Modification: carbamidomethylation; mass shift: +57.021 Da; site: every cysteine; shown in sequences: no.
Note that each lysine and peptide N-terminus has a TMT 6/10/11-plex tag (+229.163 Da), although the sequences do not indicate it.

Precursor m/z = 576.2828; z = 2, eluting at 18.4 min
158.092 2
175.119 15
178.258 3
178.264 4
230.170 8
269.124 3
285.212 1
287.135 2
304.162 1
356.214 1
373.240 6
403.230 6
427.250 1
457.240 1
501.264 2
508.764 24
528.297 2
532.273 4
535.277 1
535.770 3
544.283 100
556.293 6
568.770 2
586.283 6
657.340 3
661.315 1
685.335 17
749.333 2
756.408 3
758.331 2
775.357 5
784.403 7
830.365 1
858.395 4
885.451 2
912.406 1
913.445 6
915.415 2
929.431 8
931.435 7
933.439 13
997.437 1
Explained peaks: y1 (175.119), y2 (304.162), y3 (403.230), y4 (532.273), y5 (661.315), y6 (775.357), b4 (749.333), y1-17 (158.092), y2-17 (287.135), y6-17 (758.331), b2-64 (427.250), b3-64 (556.293), b4-64 (685.335), b5-64 (784.403), b6-64 (913.445), prec-64^2 (544.283), whole tag (230.170)
Proposed peptides:
1. M(+15.99)NEEVER (90%)
Precursor error: +1.7 ppm; Neutral mass: 1150.551 Da

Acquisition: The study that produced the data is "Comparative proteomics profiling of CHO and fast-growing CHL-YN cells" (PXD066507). The material is from Cricetulus griseus. Sample conditions: tmt channels: CHO-K1-IgG cells, CHL-YN-IgG cells, lung tissue (triplicates); fraction: 12. Protein digestion was performed with trypsin. Fragment spectra were generated by HCD and measured on Orbitrap Fusion Lumos.